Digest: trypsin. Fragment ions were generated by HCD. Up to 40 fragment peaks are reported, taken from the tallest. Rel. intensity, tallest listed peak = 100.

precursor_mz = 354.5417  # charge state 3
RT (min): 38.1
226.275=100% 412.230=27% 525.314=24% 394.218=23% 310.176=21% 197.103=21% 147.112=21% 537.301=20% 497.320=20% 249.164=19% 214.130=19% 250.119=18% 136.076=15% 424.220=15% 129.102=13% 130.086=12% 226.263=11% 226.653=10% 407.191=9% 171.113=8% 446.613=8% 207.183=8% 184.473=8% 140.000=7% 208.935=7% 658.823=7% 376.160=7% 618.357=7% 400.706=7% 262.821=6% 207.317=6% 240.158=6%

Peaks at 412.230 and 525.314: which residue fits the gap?
Measured gap 113.084 versus residue mass 113.084: a match to leucine or isoleucine (L/I).

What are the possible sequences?
1) GRPTLLNYK 0.99

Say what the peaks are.
129.102 = y1-18, 130.086 = y1-17, 136.076 = imm Y, 147.112 = y1, 197.103 = b2-17, 214.130 = b2, 310.176 = y2, 394.218 = b4-18, 407.191 = y3-17, 412.230 = b4, 424.220 = y3, 497.320 = a5, 525.314 = b5, 537.301 = y4

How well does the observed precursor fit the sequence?
Expected m/z 354.5416; deviation +0.3 ppm.

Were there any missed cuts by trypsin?
No.